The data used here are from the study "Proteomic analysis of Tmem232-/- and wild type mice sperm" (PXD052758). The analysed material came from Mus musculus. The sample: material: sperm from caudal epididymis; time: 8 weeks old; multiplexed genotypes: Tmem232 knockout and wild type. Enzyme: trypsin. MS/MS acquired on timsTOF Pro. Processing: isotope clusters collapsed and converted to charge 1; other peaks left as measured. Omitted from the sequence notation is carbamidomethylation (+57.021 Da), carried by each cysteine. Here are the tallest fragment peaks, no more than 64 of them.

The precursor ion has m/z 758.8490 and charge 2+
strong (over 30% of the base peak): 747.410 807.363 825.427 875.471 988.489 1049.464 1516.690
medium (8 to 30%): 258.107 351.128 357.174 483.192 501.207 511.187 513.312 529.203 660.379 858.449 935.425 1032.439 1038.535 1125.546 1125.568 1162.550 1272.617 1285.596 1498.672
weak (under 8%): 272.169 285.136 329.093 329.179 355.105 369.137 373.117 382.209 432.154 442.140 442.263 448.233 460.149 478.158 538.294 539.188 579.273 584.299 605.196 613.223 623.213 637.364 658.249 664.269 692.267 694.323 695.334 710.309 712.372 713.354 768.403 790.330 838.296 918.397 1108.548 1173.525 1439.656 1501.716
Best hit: EDFHYGMVVTYR (99%)
PTMs: none
Chemical formula: C69H97N17O20S
Calculated mass: 1515.6816 Da
Precursor error: +1.2 ppm
Matched intensity: 30%
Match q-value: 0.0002
Source protein: Complement component receptor 1-like protein (Cr1l, Q64735)
Protein positions: 225-236
Taxon: Mus musculus
Order not fixed by the main ion series: V9-R12
Matched peaks:
- a4, 501.207
- b4-H2O, 511.187
- b4, 529.203
- y4, 538.294
- y5, 637.364
- a5, 664.269
- b5, 692.267
- y11++, 694.323
- y6, 768.403
- y7, 825.427
- y8, 988.489
- y9, 1125.546
- y10, 1272.617
- p, 1516.690
Likely also present: ETCSYQSFLQPR [z=2] - y2 272.169, b4 478.158, y4 513.312, y5 660.379, y6 747.410, y7 875.471, y8 1038.535, y9 1125.568, y10 1285.596